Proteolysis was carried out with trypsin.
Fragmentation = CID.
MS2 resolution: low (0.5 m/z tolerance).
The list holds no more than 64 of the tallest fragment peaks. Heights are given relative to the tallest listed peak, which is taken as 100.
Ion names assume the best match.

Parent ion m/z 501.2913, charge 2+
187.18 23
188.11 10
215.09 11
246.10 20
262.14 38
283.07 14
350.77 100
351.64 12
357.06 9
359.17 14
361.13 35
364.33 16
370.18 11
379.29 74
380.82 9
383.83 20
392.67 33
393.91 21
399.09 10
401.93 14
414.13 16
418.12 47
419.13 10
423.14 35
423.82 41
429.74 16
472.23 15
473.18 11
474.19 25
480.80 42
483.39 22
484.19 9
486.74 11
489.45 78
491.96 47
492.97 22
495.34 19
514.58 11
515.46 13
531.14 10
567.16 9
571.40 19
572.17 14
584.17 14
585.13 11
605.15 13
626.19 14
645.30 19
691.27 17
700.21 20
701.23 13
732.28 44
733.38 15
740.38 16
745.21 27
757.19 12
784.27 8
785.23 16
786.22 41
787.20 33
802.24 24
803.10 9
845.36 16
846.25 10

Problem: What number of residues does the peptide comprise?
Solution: The peptide has 10 residues.

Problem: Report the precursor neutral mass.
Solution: Neutral mass = 2 × (m/z − 1.00728) = 1000.568 Da.

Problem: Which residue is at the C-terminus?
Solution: Arginine (R).

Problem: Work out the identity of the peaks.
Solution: y2 262.14; b4 357.06; y3 361.13; y4 418.12; y4 iso1 419.13; y8^2 423.14; precursor-H2O^2 491.96; y5 531.14; b6-NH3 567.16; b6 584.17; y6 645.30; y7 732.28; y7 iso1 733.38; b8 740.38; y8 845.36; y8 iso1 846.25

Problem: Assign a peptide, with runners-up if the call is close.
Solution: GVLSNIGVSR
Estimated probability: 99%
Could also be: nothing close

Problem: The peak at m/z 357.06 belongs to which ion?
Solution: For m/z 357.06, the assignment is b4: the first 4 residues (GVLS), charge 1+.